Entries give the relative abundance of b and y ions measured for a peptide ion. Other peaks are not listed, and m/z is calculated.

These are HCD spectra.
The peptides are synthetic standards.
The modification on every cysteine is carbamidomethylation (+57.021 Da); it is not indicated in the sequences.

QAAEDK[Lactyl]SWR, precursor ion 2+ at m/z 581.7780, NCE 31
[
175.119=100 = y1
200.103=25 = b2
271.140=7 = b3
324.677=3 = y4²⁺
361.198=33 = y2
400.183=3 = b4
446.712=4 = y6²⁺
448.230=43 = y3
482.230=4 = y7²⁺
648.346=69 = y4
763.373=77 = y5
802.358=2 = b7
892.416=47 = y6
963.453=89 = y7
1034.490=19 = y8
]

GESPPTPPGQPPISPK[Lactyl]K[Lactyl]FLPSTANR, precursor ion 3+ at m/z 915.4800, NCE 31
[
175.119=21 = y1
187.071=5 = b2
274.103=7 = b3
289.162=6 = y2
323.169=5 = y6²⁺
360.199=10 = y3
371.156=4 = b4
453.246=1 = y8²⁺
461.247=11 = y4
468.209=7 = b5
548.279=15 = y5
553.304=2 = y9²⁺
569.257=21 = b6
645.331=100 = y6
701.888=31 = y11²⁺
745.404=6 = y12²⁺
758.416=30 = y7
820.384=2 = b9
898.999=67 = y15²⁺
905.484=44 = y8
948.442=31 = b10
991.539=1 = y17²⁺
1040.065=8 = y18²⁺
1045.495=7 = b11
1088.592=34 = y19²⁺
1105.600=14 = y9
1142.548=5 = b12
1142.597=1 = b21²⁺
1236.168=1 = y22²⁺
1255.632=6 = b13
1305.716=3 = y10
1342.664=3 = b14
1402.769=14 = y11
1489.801=4 = y12
1602.885=1 = y13
1639.833=1 = b16
]

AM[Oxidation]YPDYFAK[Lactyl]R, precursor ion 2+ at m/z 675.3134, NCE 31
[
175.119=30 = y1
219.080=80 = b2
375.235=6 = y2
378.706=1 = y5²⁺
382.143=13 = b3
436.219=1 = y6²⁺
446.272=9 = y3
479.196=1 = b4
484.745=20 = y7²⁺
566.277=9 = y8²⁺
593.341=9 = y4
756.404=28 = y5
871.431=12 = y6
968.484=100 = y7
1131.547=29 = y8
1278.582=1 = y9
]

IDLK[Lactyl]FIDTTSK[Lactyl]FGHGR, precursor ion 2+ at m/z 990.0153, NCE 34
[
175.119=23 = y1
229.118=35 = b2
232.140=20 = y2
342.202=15 = b3
369.199=10 = y3
426.221=24 = y4
542.318=16 = b4
573.289=26 = y5
589.283=3 = y10²⁺
689.387=10 = b5
773.405=11 = y6
860.437=24 = y7
961.485=28 = y8
1062.533=76 = y9
1177.560=100 = y10
1290.644=78 = y11
1437.712=87 = y12
1637.828=7 = y13
]

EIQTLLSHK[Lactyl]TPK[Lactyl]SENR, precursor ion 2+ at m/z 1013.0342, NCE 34
[
175.119=91 = y1
289.162=12 = y2
371.193=41 = b3
472.240=24 = b4
505.237=9 = y4
585.324=13 = b5
720.876=11 = y11²⁺
802.405=56 = y6
827.942=10 = y13²⁺
903.453=56 = y7
1103.569=40 = y8
1240.628=55 = y9
1327.660=100 = y10
1440.744=57 = y11
1553.828=13 = y12
1654.876=18 = y13
]

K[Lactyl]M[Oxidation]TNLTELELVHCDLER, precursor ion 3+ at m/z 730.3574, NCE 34
[
175.119=100 = y1
348.159=19 = b2
417.246=11 = y3
532.273=10 = y4
906.424=10 = b7
]

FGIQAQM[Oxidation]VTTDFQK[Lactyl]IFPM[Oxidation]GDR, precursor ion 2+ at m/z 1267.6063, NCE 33
[
175.119=55 = y1
591.255=100 = y5
738.324=67 = y6
851.408=29 = y7
1051.524=15 = y8
1326.651=19 = y10
1441.678=23 = y11
1643.773=20 = y13
]